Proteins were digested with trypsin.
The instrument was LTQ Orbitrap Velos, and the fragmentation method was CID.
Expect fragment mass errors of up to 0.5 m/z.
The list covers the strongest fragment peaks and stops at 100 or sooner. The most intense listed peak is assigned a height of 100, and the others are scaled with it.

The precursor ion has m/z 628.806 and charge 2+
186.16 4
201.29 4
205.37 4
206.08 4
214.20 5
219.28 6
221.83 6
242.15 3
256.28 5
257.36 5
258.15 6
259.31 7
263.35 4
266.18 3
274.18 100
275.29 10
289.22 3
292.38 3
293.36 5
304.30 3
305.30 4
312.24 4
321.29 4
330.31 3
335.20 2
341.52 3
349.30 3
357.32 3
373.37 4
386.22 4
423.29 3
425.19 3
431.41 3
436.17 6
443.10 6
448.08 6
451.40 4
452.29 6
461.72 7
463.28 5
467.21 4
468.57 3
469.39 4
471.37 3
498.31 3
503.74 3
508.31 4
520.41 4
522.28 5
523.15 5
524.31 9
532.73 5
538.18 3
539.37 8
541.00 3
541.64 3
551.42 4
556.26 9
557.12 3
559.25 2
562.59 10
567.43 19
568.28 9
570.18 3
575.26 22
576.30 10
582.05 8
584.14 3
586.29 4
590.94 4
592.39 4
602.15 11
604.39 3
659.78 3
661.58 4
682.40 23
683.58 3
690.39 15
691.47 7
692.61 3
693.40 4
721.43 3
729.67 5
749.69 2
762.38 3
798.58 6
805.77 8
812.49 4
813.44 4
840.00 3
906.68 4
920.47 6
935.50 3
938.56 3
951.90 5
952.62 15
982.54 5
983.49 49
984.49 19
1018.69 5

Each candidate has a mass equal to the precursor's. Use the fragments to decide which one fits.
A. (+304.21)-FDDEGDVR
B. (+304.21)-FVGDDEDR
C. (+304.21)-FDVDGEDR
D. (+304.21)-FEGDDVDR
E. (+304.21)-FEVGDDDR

A
Matched b and y ions stand at 8 for A, 3 for B, 5 for C, 2 for D and 4 for E.

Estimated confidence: good, 90%
What each peak is: 274.18 (y(2)); 452.29 (b(1)); 539.37 (a(2)); 567.43 (b(2)); 568.28 (b(2) isotope); 575.26 (y(5)); 576.30 (y(5) isotope); 682.40 (b(3)); 683.58 (b(3) isotope); 690.39 (y(6)); 691.47 (y(6) isotope); 983.49 (b(6)); 984.49 (b(6) isotope)